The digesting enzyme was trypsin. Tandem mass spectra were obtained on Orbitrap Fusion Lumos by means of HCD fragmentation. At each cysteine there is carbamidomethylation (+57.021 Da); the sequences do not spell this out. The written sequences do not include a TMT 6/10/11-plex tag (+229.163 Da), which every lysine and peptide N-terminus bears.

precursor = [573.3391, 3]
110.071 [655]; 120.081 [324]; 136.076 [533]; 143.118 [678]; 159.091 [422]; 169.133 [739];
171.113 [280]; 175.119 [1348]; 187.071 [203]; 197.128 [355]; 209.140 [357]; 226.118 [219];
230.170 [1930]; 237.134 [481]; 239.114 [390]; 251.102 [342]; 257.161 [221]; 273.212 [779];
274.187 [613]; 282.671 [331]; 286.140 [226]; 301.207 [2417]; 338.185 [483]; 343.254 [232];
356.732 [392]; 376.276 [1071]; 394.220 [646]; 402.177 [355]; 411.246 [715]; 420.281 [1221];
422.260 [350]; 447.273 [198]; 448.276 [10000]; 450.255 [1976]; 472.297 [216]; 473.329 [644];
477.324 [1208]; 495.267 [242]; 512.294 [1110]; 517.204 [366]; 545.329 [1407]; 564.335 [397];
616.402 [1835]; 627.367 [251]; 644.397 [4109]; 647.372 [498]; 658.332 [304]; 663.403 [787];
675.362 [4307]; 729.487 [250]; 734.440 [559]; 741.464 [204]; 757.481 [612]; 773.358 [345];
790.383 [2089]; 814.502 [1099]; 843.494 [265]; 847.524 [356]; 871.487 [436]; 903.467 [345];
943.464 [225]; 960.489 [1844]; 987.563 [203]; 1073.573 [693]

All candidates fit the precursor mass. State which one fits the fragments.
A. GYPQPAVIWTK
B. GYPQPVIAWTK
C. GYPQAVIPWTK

Final answer: B, GYPQPVIAWTK. Matching b and y ions: 5 for A, 8 for B and 5 for C.

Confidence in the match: 0.99
Interpreted peaks:
mz,ion
376.276,y1
477.324,y2
663.403,y3
734.440,y4
847.524,y5
450.255,b2
675.362,b4
871.487,b6
422.260,a2
647.372,a4
843.494,a6
136.076,Imm-Y
159.091,Imm-W
230.170,whole tag
Probable co-eluting peptide: AFPVLGIDYTHVR (3+), giving y1 175.119, y2 274.187, y3 411.246, b2 448.276, y4 512.294, b3 545.329, b4 644.397, b5 757.481, y6 790.383, b6 814.502, y7 903.467, y8 960.489, y9 1073.573